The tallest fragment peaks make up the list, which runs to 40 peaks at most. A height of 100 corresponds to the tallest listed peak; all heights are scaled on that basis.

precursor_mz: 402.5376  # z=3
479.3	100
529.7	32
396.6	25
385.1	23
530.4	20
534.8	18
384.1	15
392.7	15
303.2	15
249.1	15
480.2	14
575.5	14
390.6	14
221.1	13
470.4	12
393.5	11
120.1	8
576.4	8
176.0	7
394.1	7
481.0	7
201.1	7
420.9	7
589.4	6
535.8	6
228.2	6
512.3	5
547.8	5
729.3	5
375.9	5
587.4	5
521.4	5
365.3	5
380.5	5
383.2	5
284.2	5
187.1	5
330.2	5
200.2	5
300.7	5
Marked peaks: imm F 120.1; a2 221.1; y2-18 228.2; b2 249.1; b3-18 330.2; y3 383.2; prec-18^3+ 396.6; y8-18^2+ 470.4; y8^2+ 479.3; b8^2+ 481.0; y9^2+ 529.7; b9^2+ 530.4; y6 729.3
Likeliest peptide: FTVENTMHVK [0.99]
Elemental formula: C53H84N14O16S | Bond coverage: 6 of 9 | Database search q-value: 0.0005 | Precursor neutral mass: 1204.591 Da

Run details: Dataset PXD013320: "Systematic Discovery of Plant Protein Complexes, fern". The sample was obtained from Ceratopteris richardii. Recorded for this sample: run type: fraction series; material: frond extract; extract: native extract, size exclusion chromatography. The peptides result from digestion with trypsin. The instrument in this experiment was Orbitrap Fusion. Expect fragment mass errors of up to 0.5 m/z.